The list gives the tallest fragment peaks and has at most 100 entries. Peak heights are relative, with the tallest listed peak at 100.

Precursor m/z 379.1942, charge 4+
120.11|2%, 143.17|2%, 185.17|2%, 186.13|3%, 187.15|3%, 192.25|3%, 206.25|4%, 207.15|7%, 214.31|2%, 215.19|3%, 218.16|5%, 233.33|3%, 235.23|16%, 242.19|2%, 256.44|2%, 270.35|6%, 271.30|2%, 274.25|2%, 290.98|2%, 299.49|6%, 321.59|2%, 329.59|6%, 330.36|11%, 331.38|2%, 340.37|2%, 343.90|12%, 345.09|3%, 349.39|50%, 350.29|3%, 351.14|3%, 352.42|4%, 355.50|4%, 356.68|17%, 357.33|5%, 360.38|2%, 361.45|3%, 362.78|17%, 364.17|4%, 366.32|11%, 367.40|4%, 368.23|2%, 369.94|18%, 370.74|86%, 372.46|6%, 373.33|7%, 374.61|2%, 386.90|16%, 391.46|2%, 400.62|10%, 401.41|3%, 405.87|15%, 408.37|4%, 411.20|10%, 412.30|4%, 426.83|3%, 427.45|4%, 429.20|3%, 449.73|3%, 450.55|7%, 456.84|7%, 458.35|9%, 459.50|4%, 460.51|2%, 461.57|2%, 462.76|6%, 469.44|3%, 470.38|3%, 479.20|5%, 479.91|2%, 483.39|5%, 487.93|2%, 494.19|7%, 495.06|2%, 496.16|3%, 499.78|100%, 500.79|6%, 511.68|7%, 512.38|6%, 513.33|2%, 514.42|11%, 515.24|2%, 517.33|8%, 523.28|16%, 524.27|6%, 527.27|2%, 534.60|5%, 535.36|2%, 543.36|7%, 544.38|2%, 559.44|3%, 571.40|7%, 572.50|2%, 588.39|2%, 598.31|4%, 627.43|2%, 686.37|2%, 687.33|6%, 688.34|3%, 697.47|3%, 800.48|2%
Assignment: QYHQFIVENHAK, probability 0.99
Modified residues: none
Molecular formula: C69H100N20O19
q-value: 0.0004
Order not fixed by the main ion series: Q1-H3, Q4-F5, N9-H10, A11-K12
Fragment assignments: 218.16 is y2+ | 235.23 is y4++ | 598.31 is y5+ | 697.47 is y6+ | 349.39 is y6++ | 405.87 is y7++ | 362.78 is y9+++ | 429.20 is b3+ | 523.28 is b8++ | 356.68 is y9-H2O+++ | 411.20 is b3-H2O+ | 514.42 is b8-H2O++ | 400.62 is b6-H2O++ or b6-NH3++

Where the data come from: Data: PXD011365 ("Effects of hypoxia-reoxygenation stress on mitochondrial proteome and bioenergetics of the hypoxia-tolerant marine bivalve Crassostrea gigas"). Origin (species): Magallana gigas. The sample: material: gill mitochondria; extract: phosphoprotein-enriched mitochondrial proteins. Protein cleavage by trypsin. The fragment scans are low resolution (about ±0.5 m/z).